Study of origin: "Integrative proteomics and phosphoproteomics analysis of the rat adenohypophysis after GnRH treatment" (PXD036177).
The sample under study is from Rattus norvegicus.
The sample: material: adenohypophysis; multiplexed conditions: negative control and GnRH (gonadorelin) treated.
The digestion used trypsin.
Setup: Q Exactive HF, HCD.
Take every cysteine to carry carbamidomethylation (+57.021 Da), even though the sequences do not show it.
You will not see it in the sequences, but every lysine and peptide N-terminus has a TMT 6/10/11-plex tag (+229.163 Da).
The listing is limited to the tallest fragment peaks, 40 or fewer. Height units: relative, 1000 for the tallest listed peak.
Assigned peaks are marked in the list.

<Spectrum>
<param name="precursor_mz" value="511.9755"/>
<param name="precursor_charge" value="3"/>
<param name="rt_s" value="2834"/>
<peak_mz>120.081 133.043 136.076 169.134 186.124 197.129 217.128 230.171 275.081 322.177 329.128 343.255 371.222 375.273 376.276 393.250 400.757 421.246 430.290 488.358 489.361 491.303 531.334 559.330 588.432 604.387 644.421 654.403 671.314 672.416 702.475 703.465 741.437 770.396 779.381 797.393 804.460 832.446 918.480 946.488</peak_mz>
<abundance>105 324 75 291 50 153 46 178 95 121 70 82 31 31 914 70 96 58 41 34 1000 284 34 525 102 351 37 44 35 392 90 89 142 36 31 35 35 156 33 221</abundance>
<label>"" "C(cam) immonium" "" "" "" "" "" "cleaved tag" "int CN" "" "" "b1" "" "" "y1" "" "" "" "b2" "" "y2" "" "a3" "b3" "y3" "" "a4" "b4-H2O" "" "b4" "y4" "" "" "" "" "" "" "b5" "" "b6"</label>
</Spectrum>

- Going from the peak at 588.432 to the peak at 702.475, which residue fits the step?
  The step is 114.043; asparagine (N) has residue mass 114.043 and matches it.

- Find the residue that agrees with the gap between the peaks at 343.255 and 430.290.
  That is a gap of 87.035, so it matches serine (S) (residue mass 87.032).

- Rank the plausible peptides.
  LSELCNVLK
Confidence: 99%

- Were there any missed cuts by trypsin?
  None.

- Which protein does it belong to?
  Importin 4 (Predicted), isoform CRA_b (Ipo4, A6KH24), residues 794 to 802 (not unique: other genes encoding it, 1).